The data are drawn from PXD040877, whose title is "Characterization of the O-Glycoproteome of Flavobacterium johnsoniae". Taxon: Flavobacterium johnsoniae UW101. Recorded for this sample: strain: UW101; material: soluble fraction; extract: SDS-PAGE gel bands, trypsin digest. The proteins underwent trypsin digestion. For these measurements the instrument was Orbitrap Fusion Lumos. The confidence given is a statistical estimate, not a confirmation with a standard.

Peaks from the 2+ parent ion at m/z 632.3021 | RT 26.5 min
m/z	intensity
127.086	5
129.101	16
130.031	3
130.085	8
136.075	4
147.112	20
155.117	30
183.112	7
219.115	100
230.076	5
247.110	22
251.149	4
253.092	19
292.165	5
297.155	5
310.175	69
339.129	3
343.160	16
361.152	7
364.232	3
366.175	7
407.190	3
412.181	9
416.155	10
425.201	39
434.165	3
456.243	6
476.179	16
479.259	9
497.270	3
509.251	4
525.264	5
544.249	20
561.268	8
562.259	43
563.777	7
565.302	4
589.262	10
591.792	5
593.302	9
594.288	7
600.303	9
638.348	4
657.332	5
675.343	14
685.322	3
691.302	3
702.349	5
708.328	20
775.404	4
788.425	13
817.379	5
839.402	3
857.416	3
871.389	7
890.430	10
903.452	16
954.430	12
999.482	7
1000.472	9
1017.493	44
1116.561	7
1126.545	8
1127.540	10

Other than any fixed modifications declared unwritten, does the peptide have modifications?
Yes, it carries oxidation on M1 and deamidation on N8.

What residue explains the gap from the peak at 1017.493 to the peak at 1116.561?
Between the peaks lies a gap of 99.068, matching valine (V), for which the residue mass is 99.068.

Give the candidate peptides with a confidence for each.
M(ox)VNDLIHN(deam)YK [99%]

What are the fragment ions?
y1-H2O 129.101, y1-NH3 130.085, Imm-Y 136.075, y1 147.112, b2-CH4SO 183.112, a2 219.115, internal ND 230.076, b2 247.110, internal IH 251.149, internal HN(deam) 253.092, y2-H2O 292.165, b3-CH4SO 297.155, y2 310.175, internal NDL 343.160, b3 361.152, internal LIH 364.232, internal IHN(deam) 366.175, y3-H2O 407.190, b4-CH4SO 412.181, internal HN(deam)Y 416.155, y3 425.201, internal NDLI 456.243, b4 476.179, internal DLIH 479.259, y8++ 509.251, b5-CH4SO 525.264, y4-H2O 544.249, a5 561.268, y4 562.259, b5 589.262, p-CH4SO++ 600.303, b6-CH4SO 638.348, y5 675.343, b6-NH3 685.322, b6 702.349, b7-CH4SO 775.404, y6 788.425, b7 839.402, b8-CH4SO 890.430, y7 903.452, b8 954.430, y8-H2O 999.482, y8-NH3 1000.472, y8 1017.493, y9 1116.561

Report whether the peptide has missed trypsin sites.
No site was missed.

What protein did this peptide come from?
DNA-directed RNA polymerase subunit beta (rpoB, A5FIJ3), residues 993 to 1002.